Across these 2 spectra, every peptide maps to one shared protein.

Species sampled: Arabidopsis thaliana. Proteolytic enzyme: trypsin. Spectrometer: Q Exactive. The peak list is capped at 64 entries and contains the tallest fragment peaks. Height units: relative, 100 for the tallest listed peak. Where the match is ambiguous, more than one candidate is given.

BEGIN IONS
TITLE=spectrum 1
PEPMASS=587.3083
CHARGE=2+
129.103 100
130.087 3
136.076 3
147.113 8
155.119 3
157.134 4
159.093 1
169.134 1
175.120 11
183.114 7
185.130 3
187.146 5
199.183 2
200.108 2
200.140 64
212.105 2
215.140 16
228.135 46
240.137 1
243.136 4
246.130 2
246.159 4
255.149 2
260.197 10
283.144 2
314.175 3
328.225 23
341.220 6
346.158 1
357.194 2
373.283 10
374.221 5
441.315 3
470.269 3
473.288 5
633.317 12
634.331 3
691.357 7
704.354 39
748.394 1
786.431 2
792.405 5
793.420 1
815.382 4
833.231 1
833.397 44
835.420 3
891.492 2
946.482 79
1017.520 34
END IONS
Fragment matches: a(1) (129.103) | internal-AL-CO (157.134) | y(1) (175.120) | internal-AL (185.130) | a(2) (200.140) | internal-LE-CO (215.140) | b(2) (228.135) | internal-LE (243.136) | y(2) (246.159) | internal-ALE (314.175) | b(3) (341.220) | y(3)-NH3 (357.194) | y(3) (374.221) | y(4) (473.288) | y(5) (633.317) | y(6) (704.354) | y(7)-H2O (815.382) | y(7) (833.397) | y(8) (946.482) | y(9) (1017.520)
Hits:
1. (cam)-VALEAC(cam)VQAR (85%)
2. something else (15%)

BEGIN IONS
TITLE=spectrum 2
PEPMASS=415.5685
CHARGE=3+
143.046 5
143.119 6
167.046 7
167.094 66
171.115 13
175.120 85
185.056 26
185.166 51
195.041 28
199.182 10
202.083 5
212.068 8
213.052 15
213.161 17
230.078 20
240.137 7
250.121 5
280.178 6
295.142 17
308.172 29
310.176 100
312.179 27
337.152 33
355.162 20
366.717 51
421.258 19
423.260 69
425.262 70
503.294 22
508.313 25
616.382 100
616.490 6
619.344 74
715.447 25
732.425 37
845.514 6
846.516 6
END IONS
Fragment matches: internal-GL-CO (143.119) | internal-GL (171.115) | y(1) (175.120) | a(2) (202.083) | b(2)-H2O (212.068) | b(2)-NH3 (213.052) | b(2) (230.078) | internal-LH(cam)-CO (280.178) | internal-LH(cam) (308.172) | y(4)++ (310.176) | y(2) (312.179) | y(5)++ (366.717) | internal-LLH(cam) (421.258) | y(6)++ (423.260) | y(3) (425.262) | y(8)++ (508.313) | y(4) (619.344) | y(5) (732.425) | y(6) (845.514)
Hits:
1. DNGLLLH(cam)IHR (90%)

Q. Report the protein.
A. Ribulose bisphosphate carboxylase large chain (rbcL, O03042).

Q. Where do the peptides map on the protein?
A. DNGLLLHIHR (286-295), VALEACVQAR (422-431).

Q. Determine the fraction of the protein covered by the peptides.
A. Covered: 20 of 479 residues = 4%.